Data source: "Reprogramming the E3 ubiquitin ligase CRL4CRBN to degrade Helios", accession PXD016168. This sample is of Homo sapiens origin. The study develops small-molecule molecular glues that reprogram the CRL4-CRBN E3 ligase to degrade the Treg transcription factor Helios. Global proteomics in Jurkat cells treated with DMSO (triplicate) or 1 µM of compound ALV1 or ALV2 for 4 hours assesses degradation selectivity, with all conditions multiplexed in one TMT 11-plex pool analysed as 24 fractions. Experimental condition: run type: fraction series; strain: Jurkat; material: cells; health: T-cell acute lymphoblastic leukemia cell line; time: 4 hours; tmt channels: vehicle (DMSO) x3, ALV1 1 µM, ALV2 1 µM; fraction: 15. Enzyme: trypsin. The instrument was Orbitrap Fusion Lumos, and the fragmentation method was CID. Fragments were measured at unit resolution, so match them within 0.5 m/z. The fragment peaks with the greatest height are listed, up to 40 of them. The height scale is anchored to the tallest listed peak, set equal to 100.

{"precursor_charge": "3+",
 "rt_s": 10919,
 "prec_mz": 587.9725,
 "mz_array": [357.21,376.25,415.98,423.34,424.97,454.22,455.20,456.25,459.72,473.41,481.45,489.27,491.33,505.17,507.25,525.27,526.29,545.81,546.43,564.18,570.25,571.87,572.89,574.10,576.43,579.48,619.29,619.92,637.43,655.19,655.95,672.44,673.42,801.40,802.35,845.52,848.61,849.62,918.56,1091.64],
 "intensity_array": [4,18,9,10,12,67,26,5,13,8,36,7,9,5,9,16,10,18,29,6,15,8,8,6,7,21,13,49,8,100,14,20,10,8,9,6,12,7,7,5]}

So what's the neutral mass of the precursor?
The value is 1760.896 Da, the product of (m/z − 1.00728) and 3.

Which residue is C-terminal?
That is histidine (H).

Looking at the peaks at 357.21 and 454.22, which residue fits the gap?
Gap: 97.01 | Match: proline (P) | Residue mass: 97.05

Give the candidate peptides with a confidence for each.
[+229.1629]-GEVFSVLEFAPSNH
Confidence in the match: 99%
Other contenders: n/a

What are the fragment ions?
  655.19 b(10)^2
  454.22 y(4)
  481.45 b(7)^2
  455.20 y(4) isotope
  672.44 y(6)
  545.81 b(8)^2
  525.27 y(5)
  619.29 b(9)^2
  424.97 b(6)^2
  848.61 b(6)
  673.42 y(6) isotope
  507.25 y(9)^2 or y(5)-H2O
  801.40 y(7)
  849.62 b(6) isotope
  357.21 y(3)

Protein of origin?
(E3-independent) E2 ubiquitin-conjugating enzyme (UBE2O, Q9C0C9), residues 926 to 939.

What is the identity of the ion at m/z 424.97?
The ion observed at m/z 424.97 is b(6)^2. It represents the first 6 residues (GEVFSV), charge 2+.